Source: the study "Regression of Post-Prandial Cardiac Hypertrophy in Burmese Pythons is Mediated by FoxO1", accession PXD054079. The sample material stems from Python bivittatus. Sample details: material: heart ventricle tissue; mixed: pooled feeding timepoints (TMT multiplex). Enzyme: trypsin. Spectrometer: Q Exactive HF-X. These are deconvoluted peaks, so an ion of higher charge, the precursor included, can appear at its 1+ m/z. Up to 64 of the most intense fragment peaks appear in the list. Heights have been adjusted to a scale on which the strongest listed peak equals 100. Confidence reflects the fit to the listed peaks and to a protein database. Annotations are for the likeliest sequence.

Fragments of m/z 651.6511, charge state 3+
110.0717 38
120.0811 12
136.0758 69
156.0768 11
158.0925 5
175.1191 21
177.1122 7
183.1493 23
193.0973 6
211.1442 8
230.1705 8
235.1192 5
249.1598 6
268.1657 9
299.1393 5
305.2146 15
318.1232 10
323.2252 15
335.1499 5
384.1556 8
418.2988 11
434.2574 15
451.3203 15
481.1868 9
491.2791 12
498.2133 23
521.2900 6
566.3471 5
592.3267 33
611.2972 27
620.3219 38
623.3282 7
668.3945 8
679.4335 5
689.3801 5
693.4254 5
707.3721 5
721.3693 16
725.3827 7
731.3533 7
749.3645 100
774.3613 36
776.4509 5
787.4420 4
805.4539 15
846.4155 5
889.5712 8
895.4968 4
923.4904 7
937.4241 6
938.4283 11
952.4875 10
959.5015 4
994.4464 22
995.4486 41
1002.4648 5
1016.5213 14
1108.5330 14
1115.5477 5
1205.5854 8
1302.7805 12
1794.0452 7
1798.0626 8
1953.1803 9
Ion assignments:
imm(Y)	136.0758
y1-NH3	158.0925
y1	175.1191
int PL-CO	183.1493
int PL	211.1442
int PLG	268.1657
tag ion	305.2146
y2-NH3	318.1232
y2	335.1499
int GYY	384.1556
b1	434.2574
y3-NH3	481.1868
b2	491.2791
y3	498.2133
a3	592.3267
y4	611.2972
b3	620.3219
int PLGYYI	707.3721
a4	721.3693
b4-H2O	731.3533
b4	749.3645
y5	774.3613
b5	846.4155
y6	937.4241
b6	959.5015
y7	994.4464
b7	1016.5213
Peptide: [TMTpro]-EGEEPLGYYIYC[Carbamidomethyl]R - almost certain
Modified residues: a TMTpro tag on the N-terminus and carbamidomethylation on C12 | Explained intensity: 60% | Cleavages seen: 12 of 12 | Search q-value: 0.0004 | Taxon: Python bivittatus | Precursor neutral mass: 1951.931 Da | Order taken from the database: none